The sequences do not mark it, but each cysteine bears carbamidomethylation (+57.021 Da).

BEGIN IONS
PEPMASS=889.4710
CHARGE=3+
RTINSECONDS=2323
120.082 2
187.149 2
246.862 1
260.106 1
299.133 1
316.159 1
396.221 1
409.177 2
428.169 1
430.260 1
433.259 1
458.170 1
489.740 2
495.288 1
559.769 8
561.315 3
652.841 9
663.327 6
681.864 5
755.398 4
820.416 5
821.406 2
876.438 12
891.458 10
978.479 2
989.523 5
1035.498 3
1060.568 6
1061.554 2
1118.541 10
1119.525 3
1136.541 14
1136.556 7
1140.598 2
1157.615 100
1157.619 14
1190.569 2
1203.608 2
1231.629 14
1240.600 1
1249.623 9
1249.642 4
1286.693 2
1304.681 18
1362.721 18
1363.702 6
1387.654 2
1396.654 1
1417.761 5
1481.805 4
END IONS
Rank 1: RLYQMQASGTLLFPAINVNDSVTK [99%]
PTMs: none
Formula: C118H192N32O36S
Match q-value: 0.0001
Neutral mass: 2665.391 Da
Residues the ladder does not order: R1-Y3, M5-Q6, N17-V18, N19-K24
Fragment matches:
mz,ion
1157.615,y11
1362.721,b12
1304.681,y12
1231.629,b11-H2O
876.438,y8
891.458,b7
1118.541,b10-H2O
652.841,y12++
559.769,b10-H2O++
1136.556,b10
663.327,y6
1060.568,y10
989.523,y9
681.864,b12++
820.416,b6
1417.761,y13
755.398,b13++
1249.642,b11
561.315,b4
1035.498,b9
1119.525,b10-NH3
120.082,imm F
489.740,b8++
978.479,b8
1140.598,y11-NH3
1286.693,y12-H2O
260.106,int. QM
396.221,int. PAIN
433.259,b3

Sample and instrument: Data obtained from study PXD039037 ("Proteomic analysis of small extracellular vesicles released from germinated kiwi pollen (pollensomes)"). Sample species: Actinidia chinensis. EVs pelleted by ultracentrifugation (100000 g) from germination medium, lysed in RIPA, S-trap trypsin digestion, RP-HPLC (C18 microflow) on TripleTOF 6600+, data-dependent acquisition (Top 30). Sample conditions: material: extracellular vesicles from pollen; treatment: germinated pollen; medium: germination medium (10% sucrose, boric acid, calcium nitrate). The digesting enzyme was trypsin. MS/MS acquired on TripleTOF 6600.